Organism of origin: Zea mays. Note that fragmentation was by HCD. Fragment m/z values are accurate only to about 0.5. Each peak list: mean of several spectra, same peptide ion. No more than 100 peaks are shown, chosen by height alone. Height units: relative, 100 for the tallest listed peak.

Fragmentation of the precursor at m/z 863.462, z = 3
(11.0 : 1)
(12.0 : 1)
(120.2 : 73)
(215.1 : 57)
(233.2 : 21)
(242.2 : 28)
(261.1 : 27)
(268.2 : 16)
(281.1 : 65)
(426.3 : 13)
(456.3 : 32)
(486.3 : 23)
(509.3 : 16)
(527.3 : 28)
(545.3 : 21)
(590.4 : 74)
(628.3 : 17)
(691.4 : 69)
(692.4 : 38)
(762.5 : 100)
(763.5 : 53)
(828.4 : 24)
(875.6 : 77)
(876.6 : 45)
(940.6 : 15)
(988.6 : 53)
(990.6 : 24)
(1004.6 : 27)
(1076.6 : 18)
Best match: TLTSAAAETFTYETLLIATGSSVIK (0.90)
Mods: none
Calculated mass: 2587.3633 Da
Explained intensity: 76%
Bond coverage: 7 of 24
Order not shown by the fragments: T1-L2, T3-A6, A7-L15, G20-K25
Fragment matches: 762.5 y8, 875.6 y9, 590.4 y6, 120.2 immonium F, 691.4 y7, 215.1 b2, 763.5 y8 isotope, 988.6 y10, 876.6 y9 isotope, 692.4 y7 isotope, 456.3 b5-H2O, 242.2 y2-H2O, 527.3 b6-H2O, 828.4 b9-H2O, 545.3 b6, 1076.6 b11-H2O, 940.6 b18-H2O 2+